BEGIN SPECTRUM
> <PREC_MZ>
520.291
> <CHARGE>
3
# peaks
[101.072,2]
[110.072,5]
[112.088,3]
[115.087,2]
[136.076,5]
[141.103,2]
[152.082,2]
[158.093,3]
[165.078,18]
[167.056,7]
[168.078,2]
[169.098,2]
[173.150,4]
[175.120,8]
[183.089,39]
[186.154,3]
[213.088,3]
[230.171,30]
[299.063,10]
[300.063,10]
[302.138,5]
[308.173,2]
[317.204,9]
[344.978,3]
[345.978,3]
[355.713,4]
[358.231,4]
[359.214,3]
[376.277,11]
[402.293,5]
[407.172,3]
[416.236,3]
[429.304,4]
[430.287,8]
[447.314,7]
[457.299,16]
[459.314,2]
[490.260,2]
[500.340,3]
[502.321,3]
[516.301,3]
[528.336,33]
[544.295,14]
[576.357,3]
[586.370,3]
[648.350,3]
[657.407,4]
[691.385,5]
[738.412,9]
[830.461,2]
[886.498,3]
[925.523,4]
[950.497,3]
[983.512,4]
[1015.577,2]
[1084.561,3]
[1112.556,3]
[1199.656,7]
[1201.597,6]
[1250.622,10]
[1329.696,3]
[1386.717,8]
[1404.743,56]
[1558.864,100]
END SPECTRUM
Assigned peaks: 376.277 is y1 +K[+229.1629] | 447.314 is y2 +A | 576.357 is y3 +E | 691.385 is y4 +D | 1015.577 is y7 +PAR | 359.214 is b1 +[+229.1629]-E | 416.236 is b2 +G | 544.295 is b3 +Q | 983.512 is b7 | 1112.556 is b8 +E | 429.304 is y2-H2O | 430.287 is y2-NH3 | 830.461 is y5-NH3 | 516.301 is a3 | 1084.561 is a8 | 1558.864 is precursor | 101.072 is Q immonium | 112.088 is R-NH3 immonium | 230.171 is cleaved tag
Candidate: [+229.1629]-EGQPARDEAK[+229.1629], probability 90%
Chemical formula: C60[13C]8H113N17[15N]2O22
Matched intensity: 38%
Bonds covered: 7 of 9
Organism: Cupriavidus necator

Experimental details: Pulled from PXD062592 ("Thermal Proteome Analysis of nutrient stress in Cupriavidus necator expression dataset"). organism=Cupriavidus necator H16. Experimental condition: strain: H16; material: cells. Cleaved with trypsin. Spectra from Q Exactive. Charge deconvolution was applied to those fragments whose charge was readable.